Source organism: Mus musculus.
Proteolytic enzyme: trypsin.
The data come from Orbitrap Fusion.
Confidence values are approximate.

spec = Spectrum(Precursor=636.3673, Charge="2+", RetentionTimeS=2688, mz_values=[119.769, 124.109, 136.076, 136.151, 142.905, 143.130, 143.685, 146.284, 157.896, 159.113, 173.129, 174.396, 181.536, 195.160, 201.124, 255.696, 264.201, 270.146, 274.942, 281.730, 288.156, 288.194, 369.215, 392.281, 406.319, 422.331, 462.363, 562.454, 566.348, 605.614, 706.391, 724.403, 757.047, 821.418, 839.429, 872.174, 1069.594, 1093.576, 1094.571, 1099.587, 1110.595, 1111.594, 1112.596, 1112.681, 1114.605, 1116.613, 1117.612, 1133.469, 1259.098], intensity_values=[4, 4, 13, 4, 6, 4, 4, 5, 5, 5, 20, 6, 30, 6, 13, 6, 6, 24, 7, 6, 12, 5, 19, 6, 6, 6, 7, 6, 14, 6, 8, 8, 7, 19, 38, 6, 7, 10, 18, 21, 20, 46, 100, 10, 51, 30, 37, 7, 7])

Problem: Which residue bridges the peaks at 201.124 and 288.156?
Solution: The peaks are 87.032 apart, matching serine (S) with residue mass 87.032.

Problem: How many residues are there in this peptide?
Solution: A total of 8 residues.

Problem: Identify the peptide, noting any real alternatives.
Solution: SISVYRDK(tmtpro) 95%

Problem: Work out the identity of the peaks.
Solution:
mz,ion
136.076,Y immonium
173.129,a2+
201.124,b2+
270.146,b3-H2O+
288.156,b3+
369.215,b4-H2O+
566.348,y2+
706.391,b6+
821.418,b7+

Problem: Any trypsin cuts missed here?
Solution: Yes, 1; the enzyme did not cut after R6.

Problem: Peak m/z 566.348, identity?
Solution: The annotation at m/z 566.348 is y2+, which stands for the last 2 residues (DK), charge 1+.

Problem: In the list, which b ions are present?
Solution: b2, b3, b6 and b7.